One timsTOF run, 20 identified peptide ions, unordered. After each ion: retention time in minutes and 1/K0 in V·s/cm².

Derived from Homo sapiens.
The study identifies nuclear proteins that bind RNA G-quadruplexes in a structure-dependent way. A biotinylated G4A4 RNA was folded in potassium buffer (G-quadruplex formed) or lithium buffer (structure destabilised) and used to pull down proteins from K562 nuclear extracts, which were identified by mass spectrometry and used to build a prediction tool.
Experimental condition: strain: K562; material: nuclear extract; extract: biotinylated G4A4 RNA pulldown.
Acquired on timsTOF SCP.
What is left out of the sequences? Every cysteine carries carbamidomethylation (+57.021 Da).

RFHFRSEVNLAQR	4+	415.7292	17.0	0.761
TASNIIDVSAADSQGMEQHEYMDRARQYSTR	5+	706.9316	24.3	0.912
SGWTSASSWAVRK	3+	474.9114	22.1	0.769
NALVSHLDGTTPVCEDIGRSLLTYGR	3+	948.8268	33.5	1.009
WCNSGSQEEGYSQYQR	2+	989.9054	17.5	1.071
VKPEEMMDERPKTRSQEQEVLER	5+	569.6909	16.2	0.853
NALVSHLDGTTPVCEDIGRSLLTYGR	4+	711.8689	33.4	0.910
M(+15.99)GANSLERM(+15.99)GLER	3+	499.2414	14.1	0.792
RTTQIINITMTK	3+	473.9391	21.4	0.770
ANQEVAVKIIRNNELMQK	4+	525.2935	21.4	0.799
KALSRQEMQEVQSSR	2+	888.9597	11.9	1.044
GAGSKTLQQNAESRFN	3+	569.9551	15.7	0.759
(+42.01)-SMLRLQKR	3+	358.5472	17.4	0.675
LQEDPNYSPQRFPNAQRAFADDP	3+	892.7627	24.8	0.946
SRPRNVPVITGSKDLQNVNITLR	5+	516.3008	22.8	0.832
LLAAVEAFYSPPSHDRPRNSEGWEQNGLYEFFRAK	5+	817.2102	37.0	0.994
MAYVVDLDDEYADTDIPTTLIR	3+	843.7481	41.1	1.057
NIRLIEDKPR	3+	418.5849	13.9	0.721
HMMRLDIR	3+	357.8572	16.4	0.704
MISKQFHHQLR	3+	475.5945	9.8	0.757